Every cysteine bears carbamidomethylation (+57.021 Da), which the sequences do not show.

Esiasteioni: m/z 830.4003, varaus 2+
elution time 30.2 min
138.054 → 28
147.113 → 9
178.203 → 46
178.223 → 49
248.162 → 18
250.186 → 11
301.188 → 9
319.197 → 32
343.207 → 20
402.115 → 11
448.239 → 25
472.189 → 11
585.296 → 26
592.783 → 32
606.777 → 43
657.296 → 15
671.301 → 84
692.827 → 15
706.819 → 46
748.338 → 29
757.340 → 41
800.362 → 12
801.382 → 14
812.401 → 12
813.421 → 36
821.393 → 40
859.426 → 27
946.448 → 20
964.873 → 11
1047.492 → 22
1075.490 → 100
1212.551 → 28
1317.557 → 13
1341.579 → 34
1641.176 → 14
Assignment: SVRWCAVSEHEATK, 0.99
Calculated monoisotopic mass: 1658.7835 Da
Precursor mass error: +1.5 ppm
Neutral mass: 1658.786 Da
Assigned peaks:
m/z 1075.49: b9
m/z 671.30: b11²⁺
m/z 706.82: b12²⁺
m/z 606.78: b10²⁺
m/z 757.34: b13²⁺
m/z 821.39: precursor-H2O²⁺
m/z 1341.58: b11
m/z 319.20: y3
m/z 748.34: b13-H2O²⁺
m/z 1212.55: b10
m/z 859.43: b7
m/z 585.30: y5
m/z 448.24: y4
m/z 1047.49: a9
m/z 343.21: b3
m/z 946.45: b8
m/z 248.16: y2
m/z 801.38: y7
m/z 1317.56: y11
m/z 301.19: y3-H2O
m/z 147.11: y1

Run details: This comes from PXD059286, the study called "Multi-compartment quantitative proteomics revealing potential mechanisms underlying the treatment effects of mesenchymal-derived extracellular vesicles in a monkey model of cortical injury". Sample source (organism): Macaca mulatta. Experimental condition: material: depleted plasma; health: cortical injury of primary motor cortex; time: 14 days after injury (before second infusion). Protease: trypsin. Tandem mass spectra were obtained on Orbitrap Fusion Lumos by means of HCD fragmentation.